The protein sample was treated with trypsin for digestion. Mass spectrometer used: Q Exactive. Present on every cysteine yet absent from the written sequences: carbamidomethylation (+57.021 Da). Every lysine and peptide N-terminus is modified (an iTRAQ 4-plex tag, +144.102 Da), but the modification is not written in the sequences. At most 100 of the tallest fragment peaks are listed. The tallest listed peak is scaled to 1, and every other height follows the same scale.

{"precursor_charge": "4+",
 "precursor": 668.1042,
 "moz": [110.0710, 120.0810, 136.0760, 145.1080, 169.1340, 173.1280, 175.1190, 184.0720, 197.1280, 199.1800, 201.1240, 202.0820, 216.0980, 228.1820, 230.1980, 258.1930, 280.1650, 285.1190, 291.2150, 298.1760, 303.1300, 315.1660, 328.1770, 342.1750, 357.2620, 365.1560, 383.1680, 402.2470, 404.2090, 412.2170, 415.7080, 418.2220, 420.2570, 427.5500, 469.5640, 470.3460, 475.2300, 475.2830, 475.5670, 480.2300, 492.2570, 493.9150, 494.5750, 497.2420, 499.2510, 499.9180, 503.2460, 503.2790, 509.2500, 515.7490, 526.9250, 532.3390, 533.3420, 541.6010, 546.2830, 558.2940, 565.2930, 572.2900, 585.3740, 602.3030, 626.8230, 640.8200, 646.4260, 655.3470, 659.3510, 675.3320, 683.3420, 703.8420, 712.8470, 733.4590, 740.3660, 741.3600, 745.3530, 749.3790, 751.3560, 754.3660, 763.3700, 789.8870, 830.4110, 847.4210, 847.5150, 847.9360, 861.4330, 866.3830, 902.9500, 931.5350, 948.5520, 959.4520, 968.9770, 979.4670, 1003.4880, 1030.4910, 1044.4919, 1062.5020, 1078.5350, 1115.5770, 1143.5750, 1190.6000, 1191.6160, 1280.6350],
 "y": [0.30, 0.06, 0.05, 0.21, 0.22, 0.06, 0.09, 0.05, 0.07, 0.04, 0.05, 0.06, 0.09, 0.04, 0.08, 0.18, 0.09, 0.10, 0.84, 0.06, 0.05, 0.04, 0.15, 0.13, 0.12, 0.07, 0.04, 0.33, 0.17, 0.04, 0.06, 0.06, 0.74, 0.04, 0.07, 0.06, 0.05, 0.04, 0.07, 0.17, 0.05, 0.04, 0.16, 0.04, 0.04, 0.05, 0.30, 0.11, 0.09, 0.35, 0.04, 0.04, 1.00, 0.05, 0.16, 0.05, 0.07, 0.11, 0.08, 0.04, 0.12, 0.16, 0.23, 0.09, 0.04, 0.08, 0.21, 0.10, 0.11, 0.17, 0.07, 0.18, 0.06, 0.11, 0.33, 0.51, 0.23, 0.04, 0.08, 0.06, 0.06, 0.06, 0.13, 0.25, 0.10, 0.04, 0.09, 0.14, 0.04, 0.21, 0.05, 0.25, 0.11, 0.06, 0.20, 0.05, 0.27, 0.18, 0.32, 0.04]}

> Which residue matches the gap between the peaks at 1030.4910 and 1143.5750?
The step is 113.0840; leucine or isoleucine (L/I) has residue mass 113.0841 and matches it.

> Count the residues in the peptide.
Residues: 21.

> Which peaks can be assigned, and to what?
291.2150 is y1+ +K, 420.2570 is y2+ +E, 533.3420 is y3+ +L, 646.4260 is y4+ +L, 733.4590 is y5+ +S, 948.5520 is y7+ +TN, 258.1930 is b1+ +L, 418.2220 is b2+ +C, 546.2830 is b3+ +Q, 683.3420 is b4+ +H, 342.1750 is b4++, 830.4110 is b5+ +F, 415.7080 is b5++, 959.4520 is b6+ +E, 480.2300 is b6++, 1030.4910 is b7+ +A, 515.7490 is b7++, 1143.5750 is b8+ +L, 572.2900 is b8++, 1280.6350 is b9+ +H, 640.8200 is b9++, 427.5500 is b9+++, 712.8470 is b11++ +SG, 475.5670 is b11+++, 763.3700 is b12++ +T, 509.2500 is b12+++, 541.6010 is b13+++ +P, 861.4330 is b14++ +V, 968.9770 is b16++ +TN, 675.3320 is b17+++ +S, 402.2470 is y2-H2O+, 703.8420 is b11-H2O++, 754.3660 is b12-H2O++, 902.9500 is b15-H2O++, 1003.4880 is b17-H2O++, 230.1980 is a1+, 655.3470 is a4+, 1115.5770 is a8+, 169.1340 is internal PV-CO, 173.1280 is internal VT-CO, 184.0720 is internal NS-H2O, 197.1280 is internal PV, 201.1240 is internal VT, 202.0820 is internal NS, 216.0980 is internal TN, 280.1650 is internal TPV-H2O, 285.1190 is internal TNS-H2O, 298.1760 is internal TPV, 303.1300 is internal TNS, 315.1660 is internal VTN, 383.1680 is internal HSGT, 412.2170 is internal PVTN, 499.2510 is internal PVTNS, 110.0710 is imm(H), 120.0810 is imm(F), 145.1080 is whole tag

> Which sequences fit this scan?
LCQHFEALHSGTPVTNSLLEK
How sure: 99%

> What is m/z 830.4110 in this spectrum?
m/z 830.4110 = b5+; the first 5 residues (LCQHF), charge 1+.

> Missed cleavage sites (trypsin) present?
None present.